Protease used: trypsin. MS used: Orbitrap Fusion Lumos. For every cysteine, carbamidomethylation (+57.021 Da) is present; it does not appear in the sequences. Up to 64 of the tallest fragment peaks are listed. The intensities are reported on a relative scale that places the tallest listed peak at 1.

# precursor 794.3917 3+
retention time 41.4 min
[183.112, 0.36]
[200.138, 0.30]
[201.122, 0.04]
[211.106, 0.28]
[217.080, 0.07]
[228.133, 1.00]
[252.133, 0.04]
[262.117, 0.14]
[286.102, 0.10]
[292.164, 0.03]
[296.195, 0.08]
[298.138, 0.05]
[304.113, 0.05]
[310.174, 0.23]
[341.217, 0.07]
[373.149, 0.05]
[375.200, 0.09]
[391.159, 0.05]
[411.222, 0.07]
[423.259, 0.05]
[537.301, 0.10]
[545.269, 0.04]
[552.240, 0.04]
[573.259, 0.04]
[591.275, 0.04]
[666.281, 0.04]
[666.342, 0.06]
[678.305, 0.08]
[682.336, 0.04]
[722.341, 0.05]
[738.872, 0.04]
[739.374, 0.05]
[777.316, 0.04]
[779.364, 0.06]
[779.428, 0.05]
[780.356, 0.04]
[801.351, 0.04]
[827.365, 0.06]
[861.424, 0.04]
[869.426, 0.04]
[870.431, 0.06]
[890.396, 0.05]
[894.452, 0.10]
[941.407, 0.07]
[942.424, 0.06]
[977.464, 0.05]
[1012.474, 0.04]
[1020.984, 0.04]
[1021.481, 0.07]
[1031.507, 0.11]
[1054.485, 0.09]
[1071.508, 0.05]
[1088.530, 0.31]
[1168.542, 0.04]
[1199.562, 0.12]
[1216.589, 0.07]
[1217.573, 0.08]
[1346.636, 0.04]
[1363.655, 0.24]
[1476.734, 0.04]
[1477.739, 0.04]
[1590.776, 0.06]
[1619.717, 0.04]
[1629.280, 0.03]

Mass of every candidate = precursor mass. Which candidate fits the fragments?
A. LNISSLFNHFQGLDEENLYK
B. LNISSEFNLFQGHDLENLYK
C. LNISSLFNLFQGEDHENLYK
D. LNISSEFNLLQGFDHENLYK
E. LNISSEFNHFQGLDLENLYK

B, peptide LNISSEFNLFQGHDLENLYK.

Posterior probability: 99%
Fragment annotation: 228.13 b2; 183.11 int(IS-H2O); 1088.53 y9; 200.14 a2; 211.11 b2-NH3; 1363.66 y11; 310.17 y2; 262.12 int(FN); 1199.56 y10-NH3; 1031.51 y8; 537.30 y4; 286.10 int(SSE-H2O); 894.45 y7; 375.20 int(FNL); 1216.59 y10; 217.08 int(SE); 341.22 b3; 1021.48 y17(2+) 13C; 411.22 b4-NH3; 1590.78 y13; 666.34 y5; 779.43 y6; 373.15 int(EFN-H2O); 423.26 y3; 304.11 int(SSE); 739.37 y12(2+) 13C; 977.46 y16(2+); 391.16 int(EFN); 1071.51 y9-NH3; 738.87 y12(2+); 1012.47 y17-NH3(2+); 1346.64 y11-NH3; 869.43 y14(2+); 1020.98 y17(2+); 1477.74 y12 13C; 201.12 int(IS); 1476.73 y12; 682.34 y11(2+); 292.16 y2-H2O